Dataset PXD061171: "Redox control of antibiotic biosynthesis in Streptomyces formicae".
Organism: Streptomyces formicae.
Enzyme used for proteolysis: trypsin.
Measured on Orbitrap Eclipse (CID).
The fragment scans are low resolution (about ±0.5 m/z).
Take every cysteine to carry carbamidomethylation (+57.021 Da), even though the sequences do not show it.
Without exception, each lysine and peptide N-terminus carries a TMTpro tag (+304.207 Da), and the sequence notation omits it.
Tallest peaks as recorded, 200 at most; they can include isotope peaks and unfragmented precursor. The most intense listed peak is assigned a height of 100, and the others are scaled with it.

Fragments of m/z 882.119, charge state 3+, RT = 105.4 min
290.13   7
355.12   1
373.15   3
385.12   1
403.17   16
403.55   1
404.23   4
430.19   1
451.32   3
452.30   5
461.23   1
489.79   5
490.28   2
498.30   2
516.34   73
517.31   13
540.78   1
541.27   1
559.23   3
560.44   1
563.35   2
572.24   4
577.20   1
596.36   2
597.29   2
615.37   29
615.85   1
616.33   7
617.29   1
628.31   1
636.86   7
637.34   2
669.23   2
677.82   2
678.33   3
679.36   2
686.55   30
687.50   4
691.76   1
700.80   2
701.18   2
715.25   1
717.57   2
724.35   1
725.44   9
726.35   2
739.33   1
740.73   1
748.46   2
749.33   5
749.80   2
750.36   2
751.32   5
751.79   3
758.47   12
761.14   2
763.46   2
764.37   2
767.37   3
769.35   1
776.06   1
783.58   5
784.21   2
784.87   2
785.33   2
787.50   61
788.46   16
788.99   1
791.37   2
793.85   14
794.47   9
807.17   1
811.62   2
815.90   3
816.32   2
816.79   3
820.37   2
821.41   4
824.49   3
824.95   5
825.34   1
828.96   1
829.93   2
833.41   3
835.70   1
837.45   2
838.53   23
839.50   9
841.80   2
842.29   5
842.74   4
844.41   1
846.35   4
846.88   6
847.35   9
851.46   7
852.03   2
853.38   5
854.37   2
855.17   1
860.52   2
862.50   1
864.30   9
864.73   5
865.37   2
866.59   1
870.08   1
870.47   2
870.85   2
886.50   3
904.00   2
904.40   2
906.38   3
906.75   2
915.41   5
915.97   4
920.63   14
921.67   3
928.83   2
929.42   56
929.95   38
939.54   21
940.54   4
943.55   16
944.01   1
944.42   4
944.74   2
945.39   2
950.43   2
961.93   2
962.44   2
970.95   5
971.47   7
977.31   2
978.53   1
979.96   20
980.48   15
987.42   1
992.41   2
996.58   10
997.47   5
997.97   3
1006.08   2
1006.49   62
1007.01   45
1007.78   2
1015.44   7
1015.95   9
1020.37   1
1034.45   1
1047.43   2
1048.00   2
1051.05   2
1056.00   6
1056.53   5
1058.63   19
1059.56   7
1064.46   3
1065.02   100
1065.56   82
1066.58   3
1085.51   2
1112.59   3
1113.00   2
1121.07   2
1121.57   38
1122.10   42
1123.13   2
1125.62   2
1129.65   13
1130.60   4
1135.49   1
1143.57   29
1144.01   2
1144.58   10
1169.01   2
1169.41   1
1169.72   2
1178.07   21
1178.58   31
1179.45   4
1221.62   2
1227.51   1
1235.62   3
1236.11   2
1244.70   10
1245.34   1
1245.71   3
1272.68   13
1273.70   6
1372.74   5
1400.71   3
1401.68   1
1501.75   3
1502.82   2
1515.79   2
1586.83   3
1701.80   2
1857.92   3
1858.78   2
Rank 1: FGSELTGFEQDADGVTAVLLDR (0.99)
Calculated monoisotopic mass: 2643.3353 Da
Bonds covered: 19 of 21
Source protein: Monooxygenase (KY5_6676, A0A291QJQ1)
Residues: 134-155
Taxon: Streptomyces formicae
Stretches of unproven order: G2-E4
What each peak is: 290.13: y2; 403.17: y3; 452.30: b1; 498.30: y4-H2O; 516.34: y4; 517.31: y4 M+1; 615.37: y5; 686.55: y6; 687.50: y6 M+1; 725.44: b4; 726.35: b4 M+1; 758.47: b11++; 787.50: y7; 788.46: y7 M+1; 793.85: b12++; 824.95: y15++; 838.53: b5; 839.50: b5 M+1; 851.46: b13++; 886.50: y8; 920.63: b15-H2O++; 929.42: b15++; 939.54: b6; 940.54: b6 M+1; 943.55: y9; 979.96: b16++; 996.58: b7; 997.47: b7 M+1; 1006.49: b17-H2O++; 1015.95: b17++ or y19-H2O++; 1058.63: y10; 1065.02: b18++; 1121.57: b19++; 1129.65: y11; 1130.60: y11 M+1; 1143.57: b8; 1178.58: b20++; 1235.62: b21++; 1244.70: y12; 1272.68: b9; 1273.70: b9 M+1; 1372.74: y13; 1400.71: b10; 1401.68: b10 M+1; 1501.75: y14; 1502.82: y14 M+1; 1586.83: b12; 1701.80: b13; 1857.92: b15; 1858.78: b15 M+1